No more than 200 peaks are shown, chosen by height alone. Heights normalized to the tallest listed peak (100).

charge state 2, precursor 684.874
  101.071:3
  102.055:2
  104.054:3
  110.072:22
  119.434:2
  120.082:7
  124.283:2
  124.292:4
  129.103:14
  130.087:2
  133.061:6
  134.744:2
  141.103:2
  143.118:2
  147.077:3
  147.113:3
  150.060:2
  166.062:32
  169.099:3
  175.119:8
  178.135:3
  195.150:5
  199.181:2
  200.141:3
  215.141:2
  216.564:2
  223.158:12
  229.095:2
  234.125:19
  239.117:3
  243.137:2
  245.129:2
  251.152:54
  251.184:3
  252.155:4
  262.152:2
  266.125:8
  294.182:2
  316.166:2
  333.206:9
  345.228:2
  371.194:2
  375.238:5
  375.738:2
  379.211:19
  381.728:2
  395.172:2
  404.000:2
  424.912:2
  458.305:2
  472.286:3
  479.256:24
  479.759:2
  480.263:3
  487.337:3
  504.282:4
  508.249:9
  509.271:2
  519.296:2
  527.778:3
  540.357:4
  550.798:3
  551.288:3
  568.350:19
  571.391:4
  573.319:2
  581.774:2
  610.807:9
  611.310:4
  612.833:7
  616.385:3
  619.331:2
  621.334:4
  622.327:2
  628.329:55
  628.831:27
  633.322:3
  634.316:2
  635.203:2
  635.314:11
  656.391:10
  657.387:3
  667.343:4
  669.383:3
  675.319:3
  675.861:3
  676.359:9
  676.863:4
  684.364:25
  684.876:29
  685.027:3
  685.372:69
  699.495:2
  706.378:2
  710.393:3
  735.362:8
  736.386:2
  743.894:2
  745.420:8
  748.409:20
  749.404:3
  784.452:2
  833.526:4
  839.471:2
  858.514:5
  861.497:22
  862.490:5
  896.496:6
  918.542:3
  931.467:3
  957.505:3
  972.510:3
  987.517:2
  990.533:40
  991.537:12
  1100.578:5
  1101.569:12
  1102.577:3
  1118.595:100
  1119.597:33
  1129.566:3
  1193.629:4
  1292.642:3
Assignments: y1 +R (175.12); y2 +S (262.15); y3 +L (375.24); y4 +E (504.28); y5 +M (635.31); y6 +L (748.41); y7 +I (861.50); y8 +E (990.53); y9 +Q (1118.60); y10^2+ +H (628.33); b2 +IH (251.15); b3 +Q (379.21); b4 +E (508.25); b5 +I (621.33); y2-17 (245.13); y8-18 (972.51); y9-18 (1100.58); y9-17 (1101.57); y9-18^2+ (550.80); y9-17^2+ (551.29); y10-18^2+ (619.33); a2 (223.16); p-18^2+ (675.86); p-17^2+ (676.36); p^2+ (684.88); EI-28 internal (215.14); EI internal (243.14); HQ internal (266.13); QEI internal (371.19); HQE internal (395.17); Q immonium (101.07); E immonium (102.06); M immonium (104.05); H immonium (110.07); b2 iso1 (252.16); y10^2+ iso1 (628.83); p-17^2+ iso1 (676.86); y8 iso1 (991.54); y9-17 iso1 (1102.58); y9 iso1 (1119.60)
What it could be: {"IHQEILMELSR": "firm, 99%"}
Monoisotopic mass: 1367.7231 Da
Share of listed intensity explained: 55%
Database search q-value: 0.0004
Residues whose order the peaks leave open: none

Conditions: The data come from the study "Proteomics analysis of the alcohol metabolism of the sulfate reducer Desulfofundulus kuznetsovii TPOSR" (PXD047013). The sample originates from Desulfofundulus sp. TPOSR. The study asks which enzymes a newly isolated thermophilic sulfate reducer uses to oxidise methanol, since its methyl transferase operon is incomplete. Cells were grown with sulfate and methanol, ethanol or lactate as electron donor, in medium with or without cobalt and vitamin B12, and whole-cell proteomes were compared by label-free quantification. The sample: strain: TPOSR (DSM 110707); genome: GCF_011393055.1; material: cells; treatment: methanol (20 mM) as electron donor; time: mid-exponential phase. enzyme=trypsin. Fragmentation: HCD; instrument: Orbitrap Exploris 480.